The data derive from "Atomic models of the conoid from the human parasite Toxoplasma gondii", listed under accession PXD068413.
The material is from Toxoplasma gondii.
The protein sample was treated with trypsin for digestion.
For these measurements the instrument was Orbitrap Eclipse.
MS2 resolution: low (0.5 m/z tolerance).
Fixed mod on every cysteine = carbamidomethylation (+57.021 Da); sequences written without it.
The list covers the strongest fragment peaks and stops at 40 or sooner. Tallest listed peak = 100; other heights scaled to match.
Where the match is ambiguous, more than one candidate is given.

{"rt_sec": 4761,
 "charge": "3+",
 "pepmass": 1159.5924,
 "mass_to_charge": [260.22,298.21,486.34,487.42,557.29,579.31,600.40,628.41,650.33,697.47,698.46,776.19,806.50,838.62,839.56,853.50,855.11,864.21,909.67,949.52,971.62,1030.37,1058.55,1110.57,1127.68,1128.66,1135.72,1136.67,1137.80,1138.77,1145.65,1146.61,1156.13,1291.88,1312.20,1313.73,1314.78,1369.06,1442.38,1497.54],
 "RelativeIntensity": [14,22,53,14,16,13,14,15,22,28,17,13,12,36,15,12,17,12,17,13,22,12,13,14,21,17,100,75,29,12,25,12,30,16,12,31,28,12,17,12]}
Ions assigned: {"260.22": "y2", "486.34": "y4", "487.42": "y4 isotope", "557.29": "y5", "579.31": "b6", "628.41": "y6", "806.50": "b9-H2O", "838.62": "y8", "839.56": "y8 isotope", "855.11": "b19-H2O++", "864.21": "b19++", "909.67": "y9", "971.62": "b10", "1058.55": "b11", "1127.68": "b12-H2O", "1128.66": "b12-H2O isotope", "1135.72": "y11", "1136.67": "y11 isotope", "1145.65": "b12", "1146.61": "b12 isotope", "1291.88": "y13", "1313.73": "b14", "1314.78": "b14 isotope", "1369.06": "b30++"}
Peptide candidates:
  HSPVASSSAFSSPAPSASALTSASGVPEAPLAAPELK, probability 90%
PTMs: none
Chemical formula: C152H242N40O53
Mass error: +2.4 ppm
Bonds covered: 15 of 36
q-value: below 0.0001
Observed mass: 3475.755 Da
Residues the ladder does not order: H1-S6, S7-F10, P13-A14, P15-A19, L20-S24, G25-V26, P27-E28, P34-E35, L36-K37